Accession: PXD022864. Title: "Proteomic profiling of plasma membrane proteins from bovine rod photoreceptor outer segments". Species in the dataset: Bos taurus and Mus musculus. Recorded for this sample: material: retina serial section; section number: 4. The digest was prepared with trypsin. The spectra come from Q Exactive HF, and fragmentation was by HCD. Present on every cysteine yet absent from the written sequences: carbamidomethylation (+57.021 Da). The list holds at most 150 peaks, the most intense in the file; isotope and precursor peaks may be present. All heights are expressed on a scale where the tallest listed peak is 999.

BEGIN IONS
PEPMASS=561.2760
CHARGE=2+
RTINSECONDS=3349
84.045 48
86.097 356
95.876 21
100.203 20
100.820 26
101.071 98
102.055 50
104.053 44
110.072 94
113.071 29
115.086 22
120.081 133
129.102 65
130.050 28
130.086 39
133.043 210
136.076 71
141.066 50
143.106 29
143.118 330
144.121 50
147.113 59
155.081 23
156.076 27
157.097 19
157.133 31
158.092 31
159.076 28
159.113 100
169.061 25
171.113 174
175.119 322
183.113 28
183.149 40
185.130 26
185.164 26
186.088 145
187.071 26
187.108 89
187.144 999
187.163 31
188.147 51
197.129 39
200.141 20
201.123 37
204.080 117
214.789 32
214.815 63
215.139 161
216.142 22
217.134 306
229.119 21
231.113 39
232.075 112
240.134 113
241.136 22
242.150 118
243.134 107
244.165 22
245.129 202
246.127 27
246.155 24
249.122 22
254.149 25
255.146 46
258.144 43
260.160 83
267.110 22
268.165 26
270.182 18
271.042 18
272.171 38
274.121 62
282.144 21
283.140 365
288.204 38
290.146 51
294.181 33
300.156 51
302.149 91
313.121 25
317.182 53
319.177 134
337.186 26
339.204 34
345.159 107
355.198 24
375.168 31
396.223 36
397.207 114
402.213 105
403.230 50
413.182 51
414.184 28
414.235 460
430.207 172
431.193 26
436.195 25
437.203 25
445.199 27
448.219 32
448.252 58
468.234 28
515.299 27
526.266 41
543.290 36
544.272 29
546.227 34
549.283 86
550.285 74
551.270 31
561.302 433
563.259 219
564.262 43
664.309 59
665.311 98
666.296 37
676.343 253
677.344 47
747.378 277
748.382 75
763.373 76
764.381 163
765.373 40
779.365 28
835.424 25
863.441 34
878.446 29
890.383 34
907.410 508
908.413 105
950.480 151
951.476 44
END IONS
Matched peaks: 175.119 (y1); 290.146 (y2); 403.230 (y3); 563.259 (y4); 676.343 (y5); 747.378 (y6); 907.410 (y7); 215.139 (b2); 375.168 (b3); 158.092 (y1-17); 546.227 (y4-17); 890.383 (y7-17); 445.199 (y7-18^2+); 197.129 (b2-18); 187.144 (a2); 345.159 (int(LCA)); 86.097 (imm L/I); 133.043 (imm C(cam)); 188.147 (a2 isotope); 216.142 (b2 isotope); 564.262 (y4 isotope); 677.344 (y5 isotope); 748.382 (y6 isotope); 908.413 (y7 isotope)
What it could be:
1. TLCALCIDR: 99%
Modified residues: only the fixed ones; Formula: C45H80N14O15S2; Precursor error: +0.5 ppm; Bond coverage: 7 of 8; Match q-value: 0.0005; Neutral mass: 1120.537 Da; Cleavage: one end was not made by the enzyme; Stretches of unproven order: T1-L2